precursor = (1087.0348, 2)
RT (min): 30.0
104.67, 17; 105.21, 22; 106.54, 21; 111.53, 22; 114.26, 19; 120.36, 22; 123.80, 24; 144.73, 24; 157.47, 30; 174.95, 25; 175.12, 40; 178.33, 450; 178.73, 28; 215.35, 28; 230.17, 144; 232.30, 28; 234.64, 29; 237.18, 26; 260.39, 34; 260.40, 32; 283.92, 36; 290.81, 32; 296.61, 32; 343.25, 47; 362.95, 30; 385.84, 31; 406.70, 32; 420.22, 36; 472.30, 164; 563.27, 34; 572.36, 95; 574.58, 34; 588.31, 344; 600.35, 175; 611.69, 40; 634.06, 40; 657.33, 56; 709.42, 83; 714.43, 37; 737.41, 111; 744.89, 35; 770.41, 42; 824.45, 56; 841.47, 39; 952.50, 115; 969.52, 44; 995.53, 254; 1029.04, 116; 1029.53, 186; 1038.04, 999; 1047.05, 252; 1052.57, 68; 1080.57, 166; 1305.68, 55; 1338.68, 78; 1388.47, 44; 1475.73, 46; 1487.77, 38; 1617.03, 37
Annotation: {"y1 +R": 175.12, "y4 +TSG": 420.22, "y6 +PA": 588.31, "b1 +(tmt)-L": 343.25, "b2 +E": 472.30, "b3 +Q": 600.35, "b4 +H": 737.41, "b5 +S": 824.45, "b6 +Q": 952.50, "b7 +Q": 1080.57, "b9 +PQ": 1305.68, "y7-H3PO4": 657.33, "y8-H3PO4": 770.41, "y10-H3PO4": 995.53, "y13-H3PO4": 1338.68, "y14-H3PO4": 1475.73, "b11-H3PO4": 1487.77, "a3": 572.36, "a4": 709.42, "a7": 1052.57, "precursor-H3PO4^2": 1038.04, "cleaved tag": 230.17}
Candidate: (tmt)-LEQHSQQPQLS(ph)PATSGR
Reliability: 0.99
Modifications: a TMT 6/10/11-plex tag on the N-terminus and phosphorylation on S11 | Formula: C85[13C]4H147N27[15N]O33P | Theoretical neutral mass: 2172.0528 Da | Precursor mass error: +1.1 ppm | Bonds covered: 11 of 16 | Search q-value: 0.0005

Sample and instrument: The material is from Mus musculus. The sample: strain: C57BL/6J; material: quadriceps muscle; extract: TiO2 phosphopeptide enrichment (acetyl-lysine flow-through); sex: male; mixed groups: young, aged, aged + Corylin, pooled reference. Proteins were proteolysed with trypsin. Spectra were acquired on Orbitrap Fusion Lumos.